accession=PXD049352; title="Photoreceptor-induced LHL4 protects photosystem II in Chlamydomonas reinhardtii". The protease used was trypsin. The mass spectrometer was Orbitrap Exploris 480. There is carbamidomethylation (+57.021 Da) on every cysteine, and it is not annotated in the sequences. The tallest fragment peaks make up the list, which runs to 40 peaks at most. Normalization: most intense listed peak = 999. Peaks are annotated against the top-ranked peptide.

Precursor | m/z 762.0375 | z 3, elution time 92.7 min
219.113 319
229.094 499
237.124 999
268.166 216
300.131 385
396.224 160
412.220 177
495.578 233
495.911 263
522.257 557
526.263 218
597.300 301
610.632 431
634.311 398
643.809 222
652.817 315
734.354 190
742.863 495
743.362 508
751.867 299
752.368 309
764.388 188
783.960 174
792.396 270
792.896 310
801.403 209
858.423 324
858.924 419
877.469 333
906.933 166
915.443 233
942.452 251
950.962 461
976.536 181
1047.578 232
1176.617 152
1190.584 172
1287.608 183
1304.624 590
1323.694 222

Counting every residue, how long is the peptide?
The peptide is 21 residues long.

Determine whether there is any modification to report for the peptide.
No reportable modification.

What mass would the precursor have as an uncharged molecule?
2283.091 Da; that is (m/z − 1.00728) times 3.

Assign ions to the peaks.
237.124 y2; 268.166 b3; 396.224 b4; 1190.584 b11; 1304.624 b12; 652.817 b12++; 751.867 b14++; 801.403 b15++; 858.423 b16++; 915.443 b17++; 950.962 b18++; 219.113 y2-H2O; 1287.608 b12-NH3; 643.809 b12-H2O++; 742.863 b14-H2O++; 792.396 b15-H2O++; 906.933 b17-NH3++; 942.452 b18-NH3++; 229.094 internal NN; 300.131 internal NNA; 412.220 internal LSNP; 526.263 internal PTVNN; 597.300 internal PTVNNA; 743.362 b14-H2O++ M+1; 752.368 b14++ M+1; 792.896 b15-H2O++ M+1; 858.924 b16++ M+1

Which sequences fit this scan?
GPIQNLDDHLSNPTVNNAFAF
Estimated confidence: secure

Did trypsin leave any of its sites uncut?
No site was missed.

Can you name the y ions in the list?
y2.

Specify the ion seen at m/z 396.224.
m/z 396.224 represents b4, namely the first 4 residues (GPIQ), charge 1+.

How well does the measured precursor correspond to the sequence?
Calculation gives m/z 762.0379, hence an error of -0.6 ppm.